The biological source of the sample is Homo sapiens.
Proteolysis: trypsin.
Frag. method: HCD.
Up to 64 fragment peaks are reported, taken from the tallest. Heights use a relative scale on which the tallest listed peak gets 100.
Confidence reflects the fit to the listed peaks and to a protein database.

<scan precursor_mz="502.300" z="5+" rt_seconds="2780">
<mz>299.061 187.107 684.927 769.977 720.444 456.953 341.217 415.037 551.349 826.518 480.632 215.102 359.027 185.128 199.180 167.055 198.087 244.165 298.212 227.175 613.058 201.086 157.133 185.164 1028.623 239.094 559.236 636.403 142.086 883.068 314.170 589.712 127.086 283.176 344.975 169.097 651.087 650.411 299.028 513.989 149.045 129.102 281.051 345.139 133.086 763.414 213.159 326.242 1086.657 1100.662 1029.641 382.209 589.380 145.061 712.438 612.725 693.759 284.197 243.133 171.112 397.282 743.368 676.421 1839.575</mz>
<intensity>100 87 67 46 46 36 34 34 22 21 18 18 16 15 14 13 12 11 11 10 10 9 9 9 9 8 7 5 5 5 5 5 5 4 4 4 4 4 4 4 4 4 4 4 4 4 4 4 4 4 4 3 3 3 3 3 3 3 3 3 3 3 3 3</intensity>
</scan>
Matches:
* DVGSAELALLVAPGKPRPGKPLPPK (0.99)
Calculated monoisotopic mass: 2506.4635 Da
From protein: Zinc finger protein 488 (ZNF488, Q96MN9)
Position in protein: 68-92
Order taken from the database: D1-V2, G3-E6, G14-K15, P16-K20, P21-L22, P24-K25
Matched peaks: 244.165 y2, 341.217 y3, 171.112 y3^2+, 551.349 y5, 1086.657 y10, 636.403 y12^2+, 684.927 y13^2+, 456.953 y13^3+, 720.444 y14^2+, 480.632 y14^3+, 769.977 y15^2+, 826.518 y16^2+, 883.068 y17^2+, 612.725 y18^3+, 650.411 y19^3+, 215.102 b2, 559.236 b6, 743.368 b8, 129.102 y1-H2O, 676.421 y13-NH3^2+, 187.107 a2, 145.061 internal GS, 157.133 internal LA-CO, 169.097 internal AP, 185.128 internal LA, 185.164 internal LV-CO, 199.180 internal LL-CO, 201.086 internal AE, 213.159 internal LV, 227.175 internal LL, 243.133 internal EL, 283.176 internal PGK, 284.197 internal LVA, 298.212 internal LAL, 314.170 internal AEL, 326.242 internal LLV, 345.139 internal GSAE, 397.282 internal ALLV